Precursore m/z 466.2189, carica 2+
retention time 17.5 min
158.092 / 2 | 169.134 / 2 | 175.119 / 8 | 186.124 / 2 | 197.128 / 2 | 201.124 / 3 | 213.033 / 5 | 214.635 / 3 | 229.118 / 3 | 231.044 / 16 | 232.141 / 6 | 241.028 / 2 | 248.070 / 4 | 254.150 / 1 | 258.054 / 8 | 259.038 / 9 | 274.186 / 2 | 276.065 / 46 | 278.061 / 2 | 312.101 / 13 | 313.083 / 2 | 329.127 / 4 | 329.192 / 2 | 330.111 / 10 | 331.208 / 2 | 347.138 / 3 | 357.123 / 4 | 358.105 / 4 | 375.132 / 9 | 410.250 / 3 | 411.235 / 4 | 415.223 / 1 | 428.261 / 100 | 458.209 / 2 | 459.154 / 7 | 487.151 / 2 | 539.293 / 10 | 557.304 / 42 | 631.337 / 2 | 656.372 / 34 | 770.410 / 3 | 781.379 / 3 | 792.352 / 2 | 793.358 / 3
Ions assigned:
  158.092 y1-NH3
  169.134 internal PV-CO
  175.119 y1
  197.128 internal PV
  201.124 internal VE-CO
  214.635 y4^2+
  229.118 internal VE
  232.141 y2
  248.070 a2
  254.150 internal PVG
  258.054 b2-H2O
  259.038 b2-NH3
  276.065 b2
  331.208 y3
  347.138 a3
  357.123 b3-H2O
  358.105 b3-NH3
  375.132 b3
  410.250 y4-H2O
  411.235 y4-NH3
  428.261 y4
  487.151 b4-NH3
  539.293 y5-H2O
  557.304 y5
  656.372 y6
Peptide: C[Carbamidomethyl]N[Deamidated]VEPVGR
Estimated confidence: 99%
Calculated mass: 930.4229 Da
Matched intensity: 79%
Bond coverage: 6 of 7
Organism: Homo sapiens
Residues whose order the peaks leave open: C1-N2

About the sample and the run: Organism: Homo sapiens. Recorded for this sample: run type: fraction series; strain: Jurkat; material: cell lysate; extract: ubiquitinated peptides (COFRADIC enrichment); method: Q Exactive. For digestion, trypsin was used. The spectra were recorded with HCD fragmentation.